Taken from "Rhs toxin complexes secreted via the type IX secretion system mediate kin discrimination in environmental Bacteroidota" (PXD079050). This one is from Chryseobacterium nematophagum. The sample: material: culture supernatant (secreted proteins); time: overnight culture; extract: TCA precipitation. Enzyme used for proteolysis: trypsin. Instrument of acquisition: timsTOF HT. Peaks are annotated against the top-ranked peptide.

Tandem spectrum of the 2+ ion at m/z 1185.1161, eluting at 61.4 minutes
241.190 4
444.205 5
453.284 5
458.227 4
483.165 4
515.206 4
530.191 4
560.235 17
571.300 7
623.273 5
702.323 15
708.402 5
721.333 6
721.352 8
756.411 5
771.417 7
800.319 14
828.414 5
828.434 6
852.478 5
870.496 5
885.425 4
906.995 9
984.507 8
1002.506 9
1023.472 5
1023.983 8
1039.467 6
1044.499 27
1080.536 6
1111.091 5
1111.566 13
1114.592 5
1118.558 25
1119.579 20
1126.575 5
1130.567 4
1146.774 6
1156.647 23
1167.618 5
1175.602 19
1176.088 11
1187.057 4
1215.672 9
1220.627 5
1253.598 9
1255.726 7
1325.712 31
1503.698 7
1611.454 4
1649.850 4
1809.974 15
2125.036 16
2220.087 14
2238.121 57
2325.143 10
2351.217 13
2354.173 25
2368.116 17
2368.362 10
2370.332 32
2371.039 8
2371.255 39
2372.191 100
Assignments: 1044.499 (y9) | 1809.974 (y16) | 560.235 (b5) | 1111.566 (b10) | 1325.712 (b12) | 2125.036 (b19) | 2238.121 (b20) | 1119.579 (b20(2+)) | 1649.850 (b15-H2O) | 2220.087 (b20-H2O) | 1176.088 (precursor-H2O(2+)) | 453.284 (int PNLK)
Leading candidate: AMEVEPNLKVTLPNMVDENLL - probable
Explained intensity: 29%
Backbone bonds with an ion: 5 of 20
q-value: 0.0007
Source protein: Urocanate hydratase (hutU, A0A3M7LAC7)
Organism: Chryseobacterium nematophagum
Measured neutral mass: 2368.218 Da
Residues the ladder does not order: A1-E5, P6-V10, T11-L12, P13-N19